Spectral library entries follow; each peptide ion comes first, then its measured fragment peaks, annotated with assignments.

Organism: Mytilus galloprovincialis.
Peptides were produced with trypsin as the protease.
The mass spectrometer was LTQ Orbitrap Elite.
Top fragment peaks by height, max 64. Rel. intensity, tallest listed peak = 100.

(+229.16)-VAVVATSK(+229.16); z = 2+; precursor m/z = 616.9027
110.07,9
120.08,2
132.14,3
136.08,3
143.12,2
171.11,2
173.15,4
175.12,4
175.16,3
186.15,3
188.16,5
229.17,3
230.17,76 = whole tag
251.25,100
253.24,89
255.25,9
257.25,83
261.27,98
270.18,2 = int. AVV
301.21,2
301.24,23 = a1
313.24,2
329.24,25 = b1
338.18,2
351.31,4
372.28,4 = a2
376.28,14 = y1
388.24,5
400.28,35 = b2
429.09,2
433.30,4
458.21,2
463.31,10 = y2
471.35,5 = a3
475.24,4
477.32,2
499.34,31 = b3
546.32,2
564.36,14 = y3
570.42,2 = a4
574.32,2
574.37,2
598.41,21 = b4
621.34,2
635.39,29 = y4
658.41,11
669.45,15 = b5
734.46,23 = y5
746.39,2
770.50,5 = b6
833.42,2
833.53,14 = y6
839.52,2 = b7-H2O
875.54,2
904.57,23 = y7
1003.64,6
1004.62,2
1057.65,2
1058.64,2
1059.65,2
1074.67,10
1075.68,32
1078.68,19
1232.79,12 = precursor
Assignment confidence: 0.99

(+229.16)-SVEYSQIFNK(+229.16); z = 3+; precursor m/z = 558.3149
102.06,10 = E immonium
110.07,27
120.08,54 = F immonium
136.08,43 = Y immonium
175.12,11
216.10,7 = int. SQ
230.17,45 = whole tag
248.18,8
251.25,49
255.26,47
257.26,55
258.44,5
259.26,7
259.27,40
261.27,63
301.20,18
317.20,9 = b1
376.28,49 = y1
386.26,6
388.28,6 = a2
416.27,27 = b2
473.29,8 = y2-NH3
490.32,52 = y2
492.27,6
517.32,15 = a3
537.77,7
545.31,100 = b3
572.33,9
594.38,7
637.39,81 = y3
680.38,14 = a4
708.38,53 = b4
727.14,5
733.44,5 = y4-NH3
750.47,20 = y4
774.42,5
777.40,42 = b5-H2O
795.41,37 = b5
809.35,5
812.44,17
818.18,6
821.50,6
831.11,5
868.77,5
895.47,17 = a6
905.45,9 = b6-H2O
918.58,5
923.18,5
923.47,54 = b6
962.39,6
1003.32,6
1076.65,7
1165.92,6
1171.05,7
1231.01,6
1268.85,8
1377.91,8
1388.94,7
1427.37,7
1456.17,7
1471.65,7
1500.78,6
1570.35,7
1593.42,8
Assignment confidence: 0.99

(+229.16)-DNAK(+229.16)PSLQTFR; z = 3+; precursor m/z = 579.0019
101.07,2 = Q immonium
110.07,7
115.09,3
120.08,13 = F immonium
132.14,4
158.09,5 = y1-NH3
175.12,22 = y1
175.16,3
185.09,3
188.16,2
221.13,3
230.17,42 = whole tag
248.18,4
253.24,100
255.25,10
255.26,84
257.26,84
259.26,6
261.27,71
273.21,4
305.16,4 = y2-NH3
322.19,3 = y2
345.20,11 = b1
376.28,4
406.21,3 = y3-NH3
431.25,3 = a2
444.27,4 = b4^2+
445.79,3
459.24,5 = b2
472.27,8
502.28,4 = a3
527.28,3
530.28,4 = b3
536.31,2 = b6^2+
543.35,3
547.30,5
585.36,8
616.40,4
664.38,4 = y5
704.43,3
730.41,5
732.42,8
751.41,4 = y6
779.94,3
789.44,4
831.44,7 = y7-NH3
848.46,42 = y7
914.51,6
1035.60,5
1233.67,5
1235.69,2
1236.68,4
1376.75,3
1407.72,4
1408.76,3
1418.74,8
1420.74,34
1422.74,13
1424.76,15
1425.75,16
1426.75,16
1485.05,3
1578.88,15
1580.87,5
Assignment confidence: 0.99

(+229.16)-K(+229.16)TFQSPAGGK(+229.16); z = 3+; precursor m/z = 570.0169
101.07,3 = Q immonium
132.14,3
141.10,4
157.10,3
175.16,4
188.16,4
230.17,37 = whole tag
251.25,84
253.24,78
255.25,6
257.25,71
261.27,100
376.28,7 = y1
423.21,3
429.30,4
433.29,6 = y2
490.32,29 = y3
500.34,3
520.87,3
561.35,33 = y4
587.43,7 = b1
658.41,63 = y5
710.40,5
745.44,23 = y6
752.19,4
760.63,3
786.11,3
805.48,6
807.55,4 = a3
809.48,5
818.44,3
829.76,3
835.54,8 = b3
856.47,4 = y7-NH3
865.51,4
869.81,3
873.50,5 = y7
885.99,3
894.50,3
935.61,8 = a4
963.60,20 = b4
983.55,7
998.96,3
1022.63,5
1041.27,3
1050.64,10 = b5
1060.19,3
1093.38,3
1121.61,12 = y9
1167.12,3
1215.64,4
1323.75,6
1354.61,4
1378.74,4
1391.77,9
1393.78,15
1395.78,14
1398.79,5
1399.78,7
1473.88,4
1485.86,4
1496.60,3
1541.96,4
1703.50,5
Assignment confidence: 0.99

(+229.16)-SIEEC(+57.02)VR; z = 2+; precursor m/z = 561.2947
102.05,5 = E immonium
112.09,4 = R-NH3 immonium
116.07,3
133.04,10 = C(cam) immonium
136.08,7
158.09,8 = y1-NH3
175.12,30 = y1
186.15,2
188.16,3
201.12,3
230.17,28 = whole tag
232.11,4
243.13,3
253.24,57
255.25,6
257.16,6 = y2-NH3
257.25,62
257.27,3
259.26,3
259.27,73
260.11,3
262.15,7
274.19,4 = y2
289.21,5 = a1
290.08,4
317.20,11 = b1
351.31,3
376.27,9
401.11,2 = int. EEC(+57.02)-H2O
402.29,7 = a2
417.19,4 = y3-NH3
419.12,2 = int. EEC(+57.02)
429.09,4
430.29,10 = b2
433.29,4
434.22,10 = y3
492.30,6
531.33,6 = a3
559.33,27 = b3
563.26,15 = y4
660.38,10 = a4
688.37,36 = b4
692.30,7 = y5
705.40,3
718.40,2
757.39,6
805.38,7 = y6
820.41,17 = a5
826.08,3
829.10,2
830.39,2 = b5-H2O
848.40,18 = b5
864.96,2
874.70,2
892.42,17
932.41,2
946.43,9
947.43,9
963.45,14
964.45,100
966.46,30
1019.64,3
1022.50,3
1101.94,3
Assignment confidence: 0.99